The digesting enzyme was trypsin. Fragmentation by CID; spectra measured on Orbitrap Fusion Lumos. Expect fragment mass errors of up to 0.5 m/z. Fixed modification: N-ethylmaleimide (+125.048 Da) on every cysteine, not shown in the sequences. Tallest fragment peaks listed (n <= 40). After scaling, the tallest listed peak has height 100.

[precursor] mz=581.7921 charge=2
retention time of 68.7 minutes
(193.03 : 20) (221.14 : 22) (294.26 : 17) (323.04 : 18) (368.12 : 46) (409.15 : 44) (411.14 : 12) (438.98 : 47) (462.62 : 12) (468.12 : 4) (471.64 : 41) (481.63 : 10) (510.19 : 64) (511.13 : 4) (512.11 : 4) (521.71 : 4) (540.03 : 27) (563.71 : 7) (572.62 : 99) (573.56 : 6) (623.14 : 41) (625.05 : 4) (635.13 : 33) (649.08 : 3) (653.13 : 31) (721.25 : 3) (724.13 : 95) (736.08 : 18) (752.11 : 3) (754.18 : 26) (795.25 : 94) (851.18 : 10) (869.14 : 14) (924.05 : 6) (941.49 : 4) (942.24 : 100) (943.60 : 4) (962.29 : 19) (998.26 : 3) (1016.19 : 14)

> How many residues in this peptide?
The peptide has 10 residues.

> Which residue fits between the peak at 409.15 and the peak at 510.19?
For a gap of 101.04, the match is threonine (T), with residue mass 101.05.

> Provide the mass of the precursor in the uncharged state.
1161.570 Da, obtained as 2 × (m/z − 1.00728).

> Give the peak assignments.
294.26: y2 +FK
409.15: y3 +D
510.19: y4 +T
623.14: y5 +I
724.13: y6 +T
795.25: y7 +A
942.24: y8 +F
471.64: y8^2
221.14: b2 +GY
368.12: b3 +F
438.98: b4 +A
540.03: b5 +T
653.13: b6 +I
754.18: b7 +T
869.14: b8 +D
1016.19: b9 +F
462.62: y8-H2O^2
635.13: b6-H2O
736.08: b7-H2O
851.18: b8-H2O
998.26: b9-H2O
193.03: a2
411.14: a4
625.05: a6
572.62: parent-H2O^2
511.13: y4 M+1

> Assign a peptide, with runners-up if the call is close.
  GYFATITDFK (confidence 99%)

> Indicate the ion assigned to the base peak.
m/z 942.24 = y8; the last 8 residues (FATITDFK), charge 1+.